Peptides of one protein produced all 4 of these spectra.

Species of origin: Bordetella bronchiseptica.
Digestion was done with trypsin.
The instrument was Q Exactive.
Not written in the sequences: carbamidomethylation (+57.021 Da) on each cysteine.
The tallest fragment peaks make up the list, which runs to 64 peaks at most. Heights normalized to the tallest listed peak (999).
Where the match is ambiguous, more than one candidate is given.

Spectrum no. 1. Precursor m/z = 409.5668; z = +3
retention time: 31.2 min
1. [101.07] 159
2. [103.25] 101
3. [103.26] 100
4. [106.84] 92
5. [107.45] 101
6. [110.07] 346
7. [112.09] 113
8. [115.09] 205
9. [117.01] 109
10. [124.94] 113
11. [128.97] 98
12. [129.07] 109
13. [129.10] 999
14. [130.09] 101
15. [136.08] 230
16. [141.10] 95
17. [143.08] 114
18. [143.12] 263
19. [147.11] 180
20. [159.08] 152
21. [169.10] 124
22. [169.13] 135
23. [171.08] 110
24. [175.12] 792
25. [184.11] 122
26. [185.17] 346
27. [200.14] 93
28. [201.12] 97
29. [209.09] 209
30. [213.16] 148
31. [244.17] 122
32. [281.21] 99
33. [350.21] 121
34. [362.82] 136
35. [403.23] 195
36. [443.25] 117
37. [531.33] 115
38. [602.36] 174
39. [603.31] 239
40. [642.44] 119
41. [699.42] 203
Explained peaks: 175.12 y1 | 699.42 y6 | 403.23 y3 | 602.36 y5 | 350.21 y6++ | 531.33 y4 | 112.09 immonium R-NH3 | 171.08 b3-NH3++
Proposed sequence: NKDGIPAKVER - 99%

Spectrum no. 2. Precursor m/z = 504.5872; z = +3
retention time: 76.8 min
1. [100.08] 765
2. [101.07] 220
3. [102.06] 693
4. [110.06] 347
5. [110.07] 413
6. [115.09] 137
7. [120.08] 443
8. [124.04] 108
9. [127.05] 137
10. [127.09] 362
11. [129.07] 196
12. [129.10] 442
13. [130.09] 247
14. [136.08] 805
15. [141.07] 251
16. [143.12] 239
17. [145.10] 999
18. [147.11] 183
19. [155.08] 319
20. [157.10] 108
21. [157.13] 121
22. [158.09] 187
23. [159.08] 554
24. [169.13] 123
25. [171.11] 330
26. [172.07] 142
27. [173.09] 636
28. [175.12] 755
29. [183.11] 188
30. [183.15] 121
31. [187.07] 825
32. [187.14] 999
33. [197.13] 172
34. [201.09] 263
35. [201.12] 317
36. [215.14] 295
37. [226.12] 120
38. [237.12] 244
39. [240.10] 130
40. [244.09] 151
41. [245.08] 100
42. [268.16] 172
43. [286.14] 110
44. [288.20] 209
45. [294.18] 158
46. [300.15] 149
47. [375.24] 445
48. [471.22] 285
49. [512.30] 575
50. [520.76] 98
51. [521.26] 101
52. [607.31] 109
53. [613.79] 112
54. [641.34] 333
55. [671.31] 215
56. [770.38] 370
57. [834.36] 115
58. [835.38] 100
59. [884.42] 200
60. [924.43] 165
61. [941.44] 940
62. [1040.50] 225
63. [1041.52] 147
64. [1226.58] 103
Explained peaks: 145.10 a2 | 941.44 y8 | 175.12 y1 | 102.06 immonium E | 173.09 b2 | 512.30 y4 | 375.24 y3 | 110.07 immonium H | 770.38 y6 | 641.34 y5 | 155.08 b2-H2O | 471.22 y8++ | 1040.50 y9 | 288.20 y2 | 884.42 y7 | 158.09 y1-NH3 | 268.16 b3-H2O | 924.43 y8-NH3 | 300.15 internal IGE | 613.79 y11++ | 286.14 internal GEV | 1226.58 y11 | 521.26 y9++ isotope | 520.76 y9++
Proposed sequence: ATIGEVGNEEHSLR - 99%

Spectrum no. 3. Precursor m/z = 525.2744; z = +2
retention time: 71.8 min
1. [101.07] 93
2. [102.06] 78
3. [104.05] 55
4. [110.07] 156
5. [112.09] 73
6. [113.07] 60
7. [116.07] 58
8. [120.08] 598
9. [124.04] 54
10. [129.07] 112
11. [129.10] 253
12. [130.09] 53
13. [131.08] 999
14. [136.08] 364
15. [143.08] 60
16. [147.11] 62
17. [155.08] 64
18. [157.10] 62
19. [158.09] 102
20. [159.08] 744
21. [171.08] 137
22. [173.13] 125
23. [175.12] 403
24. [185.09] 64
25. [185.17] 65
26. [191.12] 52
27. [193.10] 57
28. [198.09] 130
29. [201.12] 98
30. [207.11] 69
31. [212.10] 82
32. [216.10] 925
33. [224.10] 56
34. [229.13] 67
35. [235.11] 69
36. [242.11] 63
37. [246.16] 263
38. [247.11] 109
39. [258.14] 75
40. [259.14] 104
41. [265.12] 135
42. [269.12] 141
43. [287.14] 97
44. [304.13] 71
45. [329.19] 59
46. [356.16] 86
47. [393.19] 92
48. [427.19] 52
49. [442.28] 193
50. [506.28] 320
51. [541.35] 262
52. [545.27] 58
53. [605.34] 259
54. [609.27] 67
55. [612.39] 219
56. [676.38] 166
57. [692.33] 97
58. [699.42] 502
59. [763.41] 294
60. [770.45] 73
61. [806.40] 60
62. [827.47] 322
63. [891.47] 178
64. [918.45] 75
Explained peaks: 131.08 a2 | 216.10 b3 | 159.08 b2 | 699.42 y7-CH4SO | 175.12 y1 | 827.47 y9-CH4SO | 506.28 y4 | 763.41 y7 | 246.16 y2 | 541.35 y5-CH4SO | 605.34 y5 | 612.39 y6-CH4SO | 442.28 y4-CH4SO | 891.47 y9 | 676.38 y6 | 269.12 b4-H2O | 198.09 b3-H2O | 129.07 internal AG | 259.14 a4 | 158.09 y1-NH3 | 287.14 b4 | 101.07 internal AG-CO | 393.19 y3 | 356.16 b5-H2O | 258.14 internal SAV | 770.45 y8-CH4SO | 112.09 immonium R-NH3 | 229.13 y2-NH3 | 329.19 y3-CH4SO | 104.05 immonium M | 427.19 b6-H2O
Proposed sequence: SAGASAVLM(+15.99)AR - 99%

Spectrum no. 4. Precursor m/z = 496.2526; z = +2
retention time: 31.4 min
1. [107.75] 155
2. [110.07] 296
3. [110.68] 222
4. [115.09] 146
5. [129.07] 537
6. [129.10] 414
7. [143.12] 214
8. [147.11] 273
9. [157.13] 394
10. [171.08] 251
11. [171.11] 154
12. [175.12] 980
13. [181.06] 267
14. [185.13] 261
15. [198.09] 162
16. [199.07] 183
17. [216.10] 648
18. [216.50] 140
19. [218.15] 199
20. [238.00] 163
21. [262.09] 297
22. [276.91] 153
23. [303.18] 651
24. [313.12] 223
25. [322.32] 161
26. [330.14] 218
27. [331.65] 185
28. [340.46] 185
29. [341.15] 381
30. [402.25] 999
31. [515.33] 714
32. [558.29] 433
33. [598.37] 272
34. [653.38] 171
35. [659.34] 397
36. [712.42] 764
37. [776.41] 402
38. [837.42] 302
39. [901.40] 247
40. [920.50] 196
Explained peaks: 402.25 y3 | 175.12 y1 | 712.42 y6-CH4SO | 515.33 y4 | 303.18 y2 | 216.10 b2 | 776.41 y6 | 598.37 y5-CH4SO | 313.12 b3-NH3 | 330.14 b3 | 199.07 b2-NH3 | 198.09 b2-H2O
Proposed sequence: TNNM(+15.99)IVQR - 99%

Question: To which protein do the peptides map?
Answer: Large ribosomal subunit protein uL2 (rplB, Q7WRC2).

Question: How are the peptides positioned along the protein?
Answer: NKDGIPAKVER (70-80), SAGASAVLMAR (157-167), ATIGEVGNEEHSLR (190-203), TNNMIVQR (264-271).

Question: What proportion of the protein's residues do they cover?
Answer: covered=44; length=275 residues; coverage=16%